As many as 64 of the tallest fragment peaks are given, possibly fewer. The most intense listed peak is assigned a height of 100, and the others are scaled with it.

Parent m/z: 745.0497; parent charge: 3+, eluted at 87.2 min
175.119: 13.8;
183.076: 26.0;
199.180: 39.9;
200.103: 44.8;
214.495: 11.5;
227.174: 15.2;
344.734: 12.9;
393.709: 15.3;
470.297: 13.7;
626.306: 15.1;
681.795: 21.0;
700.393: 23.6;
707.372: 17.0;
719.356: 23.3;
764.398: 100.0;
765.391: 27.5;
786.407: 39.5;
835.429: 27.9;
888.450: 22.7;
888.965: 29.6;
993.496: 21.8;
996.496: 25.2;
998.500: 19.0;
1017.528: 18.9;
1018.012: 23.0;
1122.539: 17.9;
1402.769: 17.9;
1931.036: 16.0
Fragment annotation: 707.372 [y7], 764.398 [y8], 835.429 [y9], 993.496 [y11], 1122.539 [y12], 1017.528 [y20(2+)], 200.103 [b2], 998.500 [b9], 700.393 [y8-CH4SO], 183.076 [b2-NH3], 470.297 [internal EKVL]
Leading candidate: AQEELAEKVLEGTAGGGM(+15.99)VTVK
Probability correct: 90%
Next best: none close
Modified residues: oxidation on M18
Molecular formula: C94H161N25O35S
Calculated monoisotopic mass: 2232.1308 Da
Share of listed intensity explained: 47%
Protein match: Nucleoid-associated protein BATR1942_18710 (BATR1942_18710, A0ABM5M394)
Order taken from the database: A1-Q2, E3-V9, G12-T13, G16-K22

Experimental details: The specimen is from Bacillus atrophaeus ATCC 9372. Sample conditions: strain: ATCC 9372; material: spores; extract: SDS-PAGE single band, trypsin digest. Protease used: trypsin. Data were collected on Q Exactive HF.